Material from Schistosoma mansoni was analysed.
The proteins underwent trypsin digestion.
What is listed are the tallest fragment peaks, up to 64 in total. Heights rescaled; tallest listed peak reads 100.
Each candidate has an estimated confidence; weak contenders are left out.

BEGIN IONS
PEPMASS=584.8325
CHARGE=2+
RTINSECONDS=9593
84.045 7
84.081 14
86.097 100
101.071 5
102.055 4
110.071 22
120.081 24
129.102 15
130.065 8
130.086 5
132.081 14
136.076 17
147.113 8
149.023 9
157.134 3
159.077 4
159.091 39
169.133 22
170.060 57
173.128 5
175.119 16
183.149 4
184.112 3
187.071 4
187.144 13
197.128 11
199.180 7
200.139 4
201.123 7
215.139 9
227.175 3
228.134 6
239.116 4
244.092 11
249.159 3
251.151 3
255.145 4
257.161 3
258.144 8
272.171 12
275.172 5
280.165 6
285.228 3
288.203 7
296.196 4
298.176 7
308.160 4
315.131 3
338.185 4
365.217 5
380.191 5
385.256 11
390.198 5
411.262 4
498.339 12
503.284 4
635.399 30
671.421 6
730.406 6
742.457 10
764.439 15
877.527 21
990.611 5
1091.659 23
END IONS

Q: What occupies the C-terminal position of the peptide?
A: Lysine (K).

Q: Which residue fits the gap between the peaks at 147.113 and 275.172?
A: The distance between the peaks is 128.059, which fits the residue mass of glutamine (Q), 128.059.

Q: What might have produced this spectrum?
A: (-17.03)-QTIINLLDQK (confidence 99%)

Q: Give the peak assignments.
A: y1 (147.113); y2 (275.172); y3 (390.198); y4 (503.284); y6 (730.406); y1-18 (129.102); y1-17 (130.086); y2-18 (257.161); y2-17 (258.144); b3-18 (308.160); a1 (84.045); a3 (298.176); imm K-17 (84.081); imm L/I (86.097); imm Q (101.071)

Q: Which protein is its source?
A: Phosphatidylinositol-3-phosphatase SAC1 (G4VJY4), residues 341 to 350; the same sequence is also encoded elsewhere (other genes: 2).

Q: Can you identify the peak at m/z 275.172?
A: The peak at m/z 275.172 is the ion y2, which here means the last 2 residues (QK), charge 1+.